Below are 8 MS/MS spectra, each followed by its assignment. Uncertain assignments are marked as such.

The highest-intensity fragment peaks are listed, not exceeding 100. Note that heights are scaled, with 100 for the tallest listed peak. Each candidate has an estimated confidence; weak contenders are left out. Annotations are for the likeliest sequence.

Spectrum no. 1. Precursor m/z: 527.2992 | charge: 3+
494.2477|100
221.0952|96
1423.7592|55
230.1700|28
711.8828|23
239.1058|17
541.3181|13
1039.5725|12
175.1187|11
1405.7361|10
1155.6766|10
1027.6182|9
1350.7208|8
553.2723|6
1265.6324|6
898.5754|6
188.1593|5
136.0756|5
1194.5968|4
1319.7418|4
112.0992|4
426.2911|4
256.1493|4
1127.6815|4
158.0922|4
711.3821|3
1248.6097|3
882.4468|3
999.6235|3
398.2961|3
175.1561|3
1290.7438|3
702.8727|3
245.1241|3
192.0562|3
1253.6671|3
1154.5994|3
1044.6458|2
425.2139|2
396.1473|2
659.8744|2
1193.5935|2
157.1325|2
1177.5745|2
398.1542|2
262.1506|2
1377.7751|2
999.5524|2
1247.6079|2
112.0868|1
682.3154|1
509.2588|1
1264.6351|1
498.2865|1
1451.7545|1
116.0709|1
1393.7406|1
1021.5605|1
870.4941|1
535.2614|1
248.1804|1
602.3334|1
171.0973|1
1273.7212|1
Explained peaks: 175.1187 [y1], 262.1506 [y2], 425.2139 [y3], 553.2723 [y4], 682.3154 [y5], 1039.5725 [y6], 1154.5994 [y7], 1253.6671 [y8], 426.2911 [b2], 541.3181 [b3], 898.5754 [b4], 1027.6182 [b5], 1155.6766 [b6], 659.8744 [b7²⁺], 158.0922 [y1-NH3], 245.1241 [y2-NH3], 535.2614 [y4-H2O], 1021.5605 [y6-H2O], 398.2961 [a2], 999.6235 [a5], 1127.6815 [a6], 112.0868 [Imm-R-NH3], 136.0756 [Imm-Y], 230.1700 [intact tag]
Possible identities:
  (tmt)-PVDK(tmt)EQYSR	secure
Cleavages seen: 8 of 8
Observed mass: 1578.876 Da
Stretches of unproven order: none

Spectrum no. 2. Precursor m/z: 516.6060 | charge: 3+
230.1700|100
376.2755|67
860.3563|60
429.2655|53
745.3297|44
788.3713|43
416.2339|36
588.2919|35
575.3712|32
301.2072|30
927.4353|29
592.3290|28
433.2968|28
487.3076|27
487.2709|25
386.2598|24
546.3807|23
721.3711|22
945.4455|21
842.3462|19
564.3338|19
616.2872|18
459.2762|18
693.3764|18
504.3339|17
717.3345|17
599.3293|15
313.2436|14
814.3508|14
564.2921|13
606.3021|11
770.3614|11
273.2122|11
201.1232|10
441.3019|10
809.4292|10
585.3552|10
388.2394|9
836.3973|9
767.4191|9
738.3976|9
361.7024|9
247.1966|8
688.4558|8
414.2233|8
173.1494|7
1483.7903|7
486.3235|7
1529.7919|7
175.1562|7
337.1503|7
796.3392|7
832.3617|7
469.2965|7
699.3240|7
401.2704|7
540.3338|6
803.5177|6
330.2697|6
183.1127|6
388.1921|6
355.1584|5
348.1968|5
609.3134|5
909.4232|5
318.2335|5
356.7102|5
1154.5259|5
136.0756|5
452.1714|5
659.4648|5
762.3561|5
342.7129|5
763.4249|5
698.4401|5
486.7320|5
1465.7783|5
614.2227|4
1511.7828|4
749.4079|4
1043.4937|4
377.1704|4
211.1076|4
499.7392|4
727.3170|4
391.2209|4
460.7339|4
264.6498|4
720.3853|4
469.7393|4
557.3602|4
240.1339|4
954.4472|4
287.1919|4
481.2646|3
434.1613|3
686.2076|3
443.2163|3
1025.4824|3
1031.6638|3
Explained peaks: 376.2755 [y1], 504.3339 [y2], 575.3712 [y3], 688.4558 [y4], 414.2233 [y5²⁺], 301.2072 [b1], 429.2655 [b2], 592.3290 [b3], 721.3711 [b4], 860.3563 [b5], 486.3235 [y2-H2O], 487.3076 [y2-NH3], 557.3602 [y3-H2O], 809.4292 [y5-H2O], 469.7393 [y6-H2O²⁺], 842.3462 [b5-H2O], 1154.5259 [b8-H2O], 273.2122 [a1], 401.2704 [a2], 564.3338 [a3], 693.3764 [a4], 832.3617 [a5], 452.1714 [internal D(al)IAQ], 136.0756 [Imm-Y], 230.1700 [intact tag]
Possible identities:
  (tmt)-AQYEDIAQK(tmt) + an aluminium ion in place of three protons (+23.958 Da) (site open)	probable
Observed mass: 1546.796 Da

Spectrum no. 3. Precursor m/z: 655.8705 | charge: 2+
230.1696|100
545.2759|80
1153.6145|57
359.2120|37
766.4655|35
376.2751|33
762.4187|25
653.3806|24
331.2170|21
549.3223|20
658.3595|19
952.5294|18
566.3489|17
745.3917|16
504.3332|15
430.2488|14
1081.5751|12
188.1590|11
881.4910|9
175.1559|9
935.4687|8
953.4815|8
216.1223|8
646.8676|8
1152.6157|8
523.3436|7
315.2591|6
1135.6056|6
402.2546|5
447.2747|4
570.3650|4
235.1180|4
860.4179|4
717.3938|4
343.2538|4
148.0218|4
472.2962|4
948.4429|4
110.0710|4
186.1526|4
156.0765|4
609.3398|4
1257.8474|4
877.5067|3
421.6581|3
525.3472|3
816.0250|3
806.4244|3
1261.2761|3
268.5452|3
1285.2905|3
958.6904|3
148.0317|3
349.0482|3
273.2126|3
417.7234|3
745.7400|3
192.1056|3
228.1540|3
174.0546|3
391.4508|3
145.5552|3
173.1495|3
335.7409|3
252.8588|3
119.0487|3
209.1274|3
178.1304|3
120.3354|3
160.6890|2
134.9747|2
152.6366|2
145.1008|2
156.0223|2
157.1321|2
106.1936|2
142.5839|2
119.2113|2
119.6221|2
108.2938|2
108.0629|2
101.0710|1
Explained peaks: 376.2751 [y1], 566.3489 [y2], 653.3806 [y3], 766.4655 [y4], 881.4910 [y5], 952.5294 [y6], 359.2120 [b1], 430.2488 [b2], 545.2759 [b3], 658.3595 [b4], 745.3917 [b5], 935.4687 [b6], 549.3223 [y2-NH3], 331.2170 [a1], 402.2546 [a2], 717.3938 [a5], 646.8676 [p-H2O²⁺], 230.1696 [intact tag]
Possible identities:
  (tmt)-EADLSW(kyn)K(tmt)	probable
Cleavages seen: 6 of 6
Observed mass: 1309.726 Da
Stretches of unproven order: none

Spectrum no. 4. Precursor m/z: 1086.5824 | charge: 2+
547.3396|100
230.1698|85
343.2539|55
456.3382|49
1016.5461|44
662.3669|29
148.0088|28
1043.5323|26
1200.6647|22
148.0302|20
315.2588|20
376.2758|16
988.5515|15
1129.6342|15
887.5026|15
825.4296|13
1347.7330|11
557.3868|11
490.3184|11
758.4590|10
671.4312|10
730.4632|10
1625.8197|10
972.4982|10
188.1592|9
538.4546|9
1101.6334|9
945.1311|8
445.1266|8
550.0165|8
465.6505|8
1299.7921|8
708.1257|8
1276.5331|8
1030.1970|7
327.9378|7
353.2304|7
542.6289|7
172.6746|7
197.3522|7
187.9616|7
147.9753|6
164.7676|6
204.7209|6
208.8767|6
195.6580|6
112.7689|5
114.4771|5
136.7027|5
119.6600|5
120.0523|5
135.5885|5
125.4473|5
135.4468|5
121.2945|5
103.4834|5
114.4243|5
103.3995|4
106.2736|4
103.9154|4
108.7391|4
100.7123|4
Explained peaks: 376.2758 [y1], 490.3184 [y2], 547.3396 [y3], 662.3669 [y4], 825.4296 [y5], 972.4982 [y6], 1043.5323 [y7], 343.2539 [b1], 456.3382 [b2], 557.3868 [b3], 671.4312 [b4], 758.4590 [b5], 887.5026 [b6], 1016.5461 [b7], 1129.6342 [b8], 1200.6647 [b9], 1347.7330 [b10], 1625.8197 [b12], 315.2588 [a1], 730.4632 [a5], 988.5515 [a7], 1101.6334 [a8], 230.1698 [intact tag]
Possible identities:
  (tmt)-LITNSEEIAFYN(deam)GNK(tmt)	secure
Cleavages seen: 14 of 14
Observed mass: 2171.150 Da
Stretches of unproven order: none

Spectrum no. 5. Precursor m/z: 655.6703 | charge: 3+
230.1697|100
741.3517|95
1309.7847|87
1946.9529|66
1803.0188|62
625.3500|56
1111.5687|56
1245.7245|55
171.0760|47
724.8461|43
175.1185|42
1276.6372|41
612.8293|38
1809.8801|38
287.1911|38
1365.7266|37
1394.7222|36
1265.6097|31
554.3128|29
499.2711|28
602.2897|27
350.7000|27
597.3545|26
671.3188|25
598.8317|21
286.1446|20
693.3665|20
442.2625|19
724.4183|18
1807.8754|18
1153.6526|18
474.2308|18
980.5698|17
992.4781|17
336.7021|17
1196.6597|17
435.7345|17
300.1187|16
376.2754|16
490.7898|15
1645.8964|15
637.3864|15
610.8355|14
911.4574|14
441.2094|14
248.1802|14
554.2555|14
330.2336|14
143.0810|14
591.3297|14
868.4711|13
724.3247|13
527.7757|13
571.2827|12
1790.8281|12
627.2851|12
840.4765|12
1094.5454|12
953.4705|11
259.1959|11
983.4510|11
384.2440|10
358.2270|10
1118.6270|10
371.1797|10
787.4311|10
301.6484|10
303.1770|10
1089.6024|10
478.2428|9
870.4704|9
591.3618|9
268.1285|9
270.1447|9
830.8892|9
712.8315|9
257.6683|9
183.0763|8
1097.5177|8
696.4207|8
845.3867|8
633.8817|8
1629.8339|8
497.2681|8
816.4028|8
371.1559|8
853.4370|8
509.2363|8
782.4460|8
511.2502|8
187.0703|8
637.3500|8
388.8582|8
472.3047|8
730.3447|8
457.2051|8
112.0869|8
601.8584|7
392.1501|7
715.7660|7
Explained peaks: 175.1185 [y1], 474.2308 [y4], 571.2827 [y5], 286.1446 [y5²⁺], 741.3517 [y7], 371.1797 [y7²⁺], 911.4574 [y9], 1265.6097 [y13], 287.1911 [b1], 358.2270 [b2], 257.6683 [b3²⁺], 350.7000 [b5²⁺], 435.7345 [b7²⁺], 527.7757 [b9²⁺], 1111.5687 [b10], 612.8293 [b11²⁺], 1394.7222 [b13], 457.2051 [y4-NH3], 554.2555 [y5-NH3], 724.3247 [y7-NH3], 853.4370 [b7-NH3], 1094.5454 [b10-NH3], 259.1959 [a1], 330.2336 [a2], 268.1285 [internal P(ox)GP], 300.1187 [internal GEP(ox)], 112.0869 [Imm-R-NH3], 230.1697 [intact tag]
Possible identities:
  (tmt)-GARGEP(ox)GPSGLP(ox)GPP(ox)GER	favoured
Observed mass: 1963.989 Da

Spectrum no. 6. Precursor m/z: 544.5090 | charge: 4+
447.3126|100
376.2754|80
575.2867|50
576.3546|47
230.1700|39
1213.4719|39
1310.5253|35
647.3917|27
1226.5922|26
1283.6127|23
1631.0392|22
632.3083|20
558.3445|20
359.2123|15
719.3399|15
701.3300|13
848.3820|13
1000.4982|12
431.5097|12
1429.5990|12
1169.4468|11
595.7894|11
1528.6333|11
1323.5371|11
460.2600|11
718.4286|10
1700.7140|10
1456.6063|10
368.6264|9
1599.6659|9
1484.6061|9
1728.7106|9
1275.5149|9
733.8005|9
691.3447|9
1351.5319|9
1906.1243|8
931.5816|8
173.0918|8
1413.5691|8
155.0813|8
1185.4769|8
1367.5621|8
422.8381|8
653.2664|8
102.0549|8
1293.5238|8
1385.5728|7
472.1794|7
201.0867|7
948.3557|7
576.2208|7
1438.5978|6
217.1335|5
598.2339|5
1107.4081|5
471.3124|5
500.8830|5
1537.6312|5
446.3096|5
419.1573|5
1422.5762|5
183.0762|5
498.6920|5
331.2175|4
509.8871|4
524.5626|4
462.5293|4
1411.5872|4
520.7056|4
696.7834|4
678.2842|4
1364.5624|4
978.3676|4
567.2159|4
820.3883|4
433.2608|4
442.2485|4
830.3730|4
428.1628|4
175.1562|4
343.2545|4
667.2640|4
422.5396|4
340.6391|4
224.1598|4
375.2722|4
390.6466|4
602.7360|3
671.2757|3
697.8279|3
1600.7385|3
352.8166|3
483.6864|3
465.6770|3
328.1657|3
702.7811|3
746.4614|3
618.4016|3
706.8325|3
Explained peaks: 376.2754 [y1], 447.3126 [y2], 224.1598 [y2²⁺], 576.3546 [y3], 647.3917 [y4], 718.4286 [y5], 1226.5922 [y9], 1600.7385 [y13], 359.2123 [b1], 460.2600 [b2], 575.2867 [b3], 632.3083 [b4], 719.3399 [b5], 848.3820 [b6], 1213.4719 [b9], 1310.5253 [b10], 1528.6333 [b12], 1599.6659 [b13], 1728.7106 [b14], 558.3445 [y3-H2O], 442.2485 [b2-H2O], 701.3300 [b5-H2O], 830.3730 [b6-H2O], 331.2175 [a1], 691.3447 [a5], 820.3883 [a6], 1185.4769 [a9], 1700.7140 [a14], 173.0918 [internal AE-CO], 183.0762 [internal AE-H2O], 201.0867 [internal AE], 102.0549 [Imm-E], 230.1700 [intact tag]
Possible identities:
  (tmt)-ETDGSETPEPFAAEAK(tmt) with a calcium ion in place of two protons (+37.947 Da) (unlocalised)	probable
Observed mass: 2174.007 Da

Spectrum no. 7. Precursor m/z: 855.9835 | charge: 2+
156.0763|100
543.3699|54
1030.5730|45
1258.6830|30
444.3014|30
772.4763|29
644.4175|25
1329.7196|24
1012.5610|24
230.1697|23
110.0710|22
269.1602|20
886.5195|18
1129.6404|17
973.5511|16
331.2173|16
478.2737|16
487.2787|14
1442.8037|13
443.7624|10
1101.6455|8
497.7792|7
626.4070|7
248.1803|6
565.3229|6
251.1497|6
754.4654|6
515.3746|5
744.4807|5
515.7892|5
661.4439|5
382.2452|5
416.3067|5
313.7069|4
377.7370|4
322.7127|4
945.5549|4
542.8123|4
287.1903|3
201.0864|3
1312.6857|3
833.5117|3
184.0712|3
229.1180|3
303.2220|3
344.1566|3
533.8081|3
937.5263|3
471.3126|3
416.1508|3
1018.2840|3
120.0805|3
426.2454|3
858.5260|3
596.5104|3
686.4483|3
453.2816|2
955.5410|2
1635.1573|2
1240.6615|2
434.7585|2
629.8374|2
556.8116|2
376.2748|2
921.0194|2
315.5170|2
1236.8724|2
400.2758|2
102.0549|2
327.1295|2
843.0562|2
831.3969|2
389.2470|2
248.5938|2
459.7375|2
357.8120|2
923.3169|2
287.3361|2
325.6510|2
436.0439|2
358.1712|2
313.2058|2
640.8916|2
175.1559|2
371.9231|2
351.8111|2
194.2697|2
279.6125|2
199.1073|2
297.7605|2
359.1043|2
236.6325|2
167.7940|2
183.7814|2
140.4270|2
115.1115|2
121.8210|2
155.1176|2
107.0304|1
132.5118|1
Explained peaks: 156.0763 [y1], 269.1602 [y2], 382.2452 [y3], 453.2816 [y4], 331.2173 [b1], 444.3014 [b2], 543.3699 [b3], 644.4175 [b4], 772.4763 [b5], 886.5195 [b6], 973.5511 [b7], 1030.5730 [b8], 1129.6404 [b9], 1258.6830 [b10], 1329.7196 [b11], 1442.8037 [b12], 251.1497 [y2-H2O], 626.4070 [b4-H2O], 754.4654 [b5-H2O], 955.5410 [b7-H2O], 1012.5610 [b8-H2O], 1240.6615 [b10-H2O], 1312.6857 [b11-NH3], 303.2220 [a1], 416.3067 [a2], 515.3746 [a3], 744.4807 [a5], 858.5260 [a6], 945.5549 [a7], 1101.6455 [a9], 201.0864 [internal EA], 229.1180 [internal VE], 344.1566 [internal TQN], 358.1712 [internal NSGV], 102.0549 [Imm-E], 110.0710 [Imm-H], 230.1697 [intact tag]
Possible identities:
  (tmt)-TLVTQNSGVEALIH	secure
Cleavages seen: 13 of 13
Observed mass: 1709.952 Da
Specificity: one end was not made by the enzyme
Stretches of unproven order: none

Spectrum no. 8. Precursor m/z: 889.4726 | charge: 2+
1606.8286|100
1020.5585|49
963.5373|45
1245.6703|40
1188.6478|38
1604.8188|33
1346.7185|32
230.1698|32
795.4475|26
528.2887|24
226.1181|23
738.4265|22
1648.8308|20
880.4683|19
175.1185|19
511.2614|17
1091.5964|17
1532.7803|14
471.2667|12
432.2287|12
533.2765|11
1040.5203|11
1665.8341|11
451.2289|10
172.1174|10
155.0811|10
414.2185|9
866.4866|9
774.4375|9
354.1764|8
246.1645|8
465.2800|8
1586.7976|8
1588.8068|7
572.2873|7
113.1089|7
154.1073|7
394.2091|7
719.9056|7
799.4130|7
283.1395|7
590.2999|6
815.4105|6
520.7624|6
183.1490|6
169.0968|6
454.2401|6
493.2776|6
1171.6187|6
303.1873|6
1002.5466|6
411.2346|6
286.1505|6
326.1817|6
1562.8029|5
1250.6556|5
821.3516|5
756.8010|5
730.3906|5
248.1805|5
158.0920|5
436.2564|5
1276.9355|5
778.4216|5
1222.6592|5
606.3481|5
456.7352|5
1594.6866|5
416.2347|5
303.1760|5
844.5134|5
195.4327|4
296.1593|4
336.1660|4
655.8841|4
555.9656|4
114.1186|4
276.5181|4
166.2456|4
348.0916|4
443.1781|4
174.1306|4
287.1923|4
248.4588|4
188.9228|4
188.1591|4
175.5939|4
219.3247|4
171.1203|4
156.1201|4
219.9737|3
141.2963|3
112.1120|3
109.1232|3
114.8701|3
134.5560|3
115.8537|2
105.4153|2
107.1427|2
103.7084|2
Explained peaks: -
Possible identities: no confident match
Observed mass: 1776.931 Da

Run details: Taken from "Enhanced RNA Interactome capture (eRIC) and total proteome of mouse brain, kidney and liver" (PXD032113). The sample was taken from Mus musculus. Ex vivo enhanced RNA interactome capture (eRIC) was used to define the RNA-bound proteomes of mouse brain, kidney and liver, comparing UV-crosslinked organ cryosections with non-crosslinked controls and with the total proteome input. Organ cryosections UV-crosslinked (254 nm) or not, lysed, poly(A) RNPs captured on LNA2.T beads and RNase-eluted; SP3 digestion, TMT10plex labelling, high-pH fractionation; nano-LC C18 on Orbitrap Fusion Lumos, positive DDA. Cleaved with trypsin. Measured on Orbitrap Fusion Lumos.